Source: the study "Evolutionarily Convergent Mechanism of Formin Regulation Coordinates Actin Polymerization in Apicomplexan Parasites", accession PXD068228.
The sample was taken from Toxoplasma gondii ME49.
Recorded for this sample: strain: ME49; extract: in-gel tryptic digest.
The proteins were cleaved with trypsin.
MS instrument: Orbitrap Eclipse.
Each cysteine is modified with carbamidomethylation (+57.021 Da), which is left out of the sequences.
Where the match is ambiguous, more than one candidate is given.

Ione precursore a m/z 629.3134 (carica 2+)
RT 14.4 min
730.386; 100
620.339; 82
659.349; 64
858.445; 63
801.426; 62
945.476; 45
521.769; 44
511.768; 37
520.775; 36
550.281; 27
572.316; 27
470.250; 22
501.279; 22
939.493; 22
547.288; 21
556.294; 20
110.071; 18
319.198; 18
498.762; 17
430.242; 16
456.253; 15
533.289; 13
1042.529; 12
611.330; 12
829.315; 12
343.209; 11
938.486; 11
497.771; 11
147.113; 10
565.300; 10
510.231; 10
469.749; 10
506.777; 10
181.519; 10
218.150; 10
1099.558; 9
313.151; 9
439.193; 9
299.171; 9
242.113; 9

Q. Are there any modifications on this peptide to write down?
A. Nope.

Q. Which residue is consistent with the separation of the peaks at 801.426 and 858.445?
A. It works out to 57.019, which fits glycine (G) (residue mass 57.021).

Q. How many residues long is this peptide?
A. 15 residues long.

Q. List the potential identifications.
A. {"ASGPSGAASAASPAR": "99%"}

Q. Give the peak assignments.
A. 343.21: y3; 430.24: y4; 501.28: y5; 572.32: y6; 659.35: y7; 730.39: y8; 801.43: y9; 858.45: y10; 945.48: y11; 1042.53: y12; 521.77: y12++; 1099.56: y13; 550.28: y13++; 313.15: b4; 439.19: b6-H2O; 510.23: b7-H2O; 242.11: int. SGP